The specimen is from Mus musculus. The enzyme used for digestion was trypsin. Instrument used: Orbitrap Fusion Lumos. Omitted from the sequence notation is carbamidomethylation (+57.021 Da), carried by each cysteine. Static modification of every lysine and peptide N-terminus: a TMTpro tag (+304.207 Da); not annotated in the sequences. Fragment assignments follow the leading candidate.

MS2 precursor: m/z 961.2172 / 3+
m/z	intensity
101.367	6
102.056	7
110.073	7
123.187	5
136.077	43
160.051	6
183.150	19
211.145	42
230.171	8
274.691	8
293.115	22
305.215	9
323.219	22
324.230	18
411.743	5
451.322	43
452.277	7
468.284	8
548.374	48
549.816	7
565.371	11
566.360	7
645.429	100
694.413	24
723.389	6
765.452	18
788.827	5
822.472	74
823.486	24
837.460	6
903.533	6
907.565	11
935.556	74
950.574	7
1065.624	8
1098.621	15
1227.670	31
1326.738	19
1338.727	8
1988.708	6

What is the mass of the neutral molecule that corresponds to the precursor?
With 1.00728 as the proton mass, (m/z − 1.00728) × 3 = 2880.630 Da.

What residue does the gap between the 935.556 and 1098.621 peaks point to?
Gap: 163.065 | Match: tyrosine (Y) | Residue mass: 163.063

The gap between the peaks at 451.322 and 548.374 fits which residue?
The distance between the peaks is 97.052, which fits the residue mass of proline (P), 97.053.

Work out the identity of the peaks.
  451.322 y1 +K
  548.374 y2 +P
  274.691 y2²⁺
  645.429 y3 +P
  323.219 y3²⁺
  903.533 y6 +SGN
  565.371 b2 +FL
  694.413 b3 +E
  765.452 b4 +A
  822.472 b5 +G
  935.556 b6 +I
  1098.621 b7 +Y
  1227.670 b8 +E
  1326.738 b9 +V
  907.565 a6
  183.150 int(PI-CO)
  211.145 int(PI)
  293.115 int(YE)
  324.230 int(PII)
  102.056 Imm-E
  136.077 Imm-Y
  305.215 cleaved tag

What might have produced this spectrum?
FLEAGIYEVPIIITDSGNPPK
Assignment confidence: 0.99

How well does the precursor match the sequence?
The calculated value is m/z 961.2117, and the resulting error is +5.7 ppm.

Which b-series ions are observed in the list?
b2, b3, b4, b5, b6, b7, b8 and b9.